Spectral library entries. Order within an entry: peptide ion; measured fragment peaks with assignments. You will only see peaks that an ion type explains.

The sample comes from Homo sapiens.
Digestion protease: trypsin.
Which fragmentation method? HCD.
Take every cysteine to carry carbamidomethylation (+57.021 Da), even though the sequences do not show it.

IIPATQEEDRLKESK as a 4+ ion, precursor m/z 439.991
101.07: 8 (immonium Q)
102.06: 12 (immonium E)
129.10: 52 (y1-H2O)
130.09: 20 (y1-NH3)
141.10: 46 (int PA-CO)
147.11: 25 (y1)
169.10: 32 (int PA)
199.18: 100 (a2)
216.13: 8 (y2-H2O)
227.18: 22 (b2)
230.11: 8 (int TQ)
234.14: 36 (y2)
270.14: 7 (int PAT)
345.18: 6 (y3-H2O)
363.19: 6 (y3)
380.74: 5 (y6(2+))
383.45: 5 (y13(4+))
438.25: 12 (y7(2+))
502.77: 8 (y8(2+))
510.93: 57 (y13(3+))
567.29: 15 (y9(2+))
622.32: 6 (y10-H2O(2+))
622.81: 9 (y10-NH3(2+))
631.32: 13 (y10(2+))
672.84: 13 (y11-H2O(2+))
681.85: 45 (y11(2+))
708.36: 21 (y12-H2O(2+))
717.36: 50 (y12(2+))
1133.57: 7 (y9)
Estimated probability: 99%

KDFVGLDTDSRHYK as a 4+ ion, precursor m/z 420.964
110.07: 17 (immonium H)
120.08: 34 (immonium F)
129.10: 50 (y1-H2O)
130.09: 20 (y1-NH3)
136.08: 74 (immonium Y)
143.12: 38 (int GL-CO)
147.08: 12 (y2-NH3(2+))
147.11: 29 (y1)
171.11: 13 (int GL)
226.12: 10 (b2-H2O)
244.13: 19 (b2)
310.18: 19 (y2)
345.69: 29 (y5(2+))
373.19: 11 (b3-H2O)
391.20: 54 (b3)
403.20: 11 (y6(2+))
453.72: 41 (y7(2+))
457.89: 7 (b12(3+))
490.27: 8 (b4)
502.23: 19 (y8-H2O(2+))
511.24: 100 (y8(2+))
519.29: 8 (a5)
529.28: 11 (b5-H2O)
547.29: 42 (b5)
567.78: 17 (y9(2+))
587.28: 8 (y10-H2O(2+))
596.29: 45 (y10(2+))
690.37: 13 (y5)
805.39: 11 (y6)
1021.48: 9 (y8)
Estimated probability: 99%

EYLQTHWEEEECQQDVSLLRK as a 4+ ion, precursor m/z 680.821
101.07: 49 (immonium Q)
102.06: 56 (a1)
110.07: 61 (immonium H)
129.10: 27 (y1-H2O)
130.09: 19 (y1-NH3)
133.04: 43 (immonium C(cam))
136.08: 78 (immonium Y)
147.11: 27 (y1)
159.09: 16 (immonium W)
239.11: 46 (int TH)
241.08: 18 (int EE-H2O)
242.15: 23 (int LQ)
259.09: 14 (int EE)
265.12: 85 (a2)
275.10: 17 (b2-H2O)
289.10: 17 (int CQ)
293.11: 24 (b2)
303.21: 19 (y2)
358.24: 25 (y6(2+))
388.19: 34 (b3-H2O)
416.30: 20 (y3)
471.27: 15 (y8-NH3(2+))
479.79: 14 (y8(2+))
529.38: 19 (y4)
535.31: 17 (y9-NH3(2+))
616.41: 100 (y5)
623.83: 42 (y10(2+))
688.35: 27 (y11(2+))
695.99: 25 (y16(3+))
715.48: 63 (y6)
729.68: 32 (y17(3+))
752.87: 19 (y12(2+))
772.37: 15 (b6)
810.06: 30 (y19(3+))
810.39: 54 (y19(3+) isotope)
817.40: 23 (y13(2+))
830.51: 71 (y7)
881.92: 19 (y14(2+))
966.45: 12 (y15-NH3(2+))
974.96: 52 (y15(2+))
1043.49: 13 (y16(2+))
1086.63: 13 (y9)
Estimated probability: 99%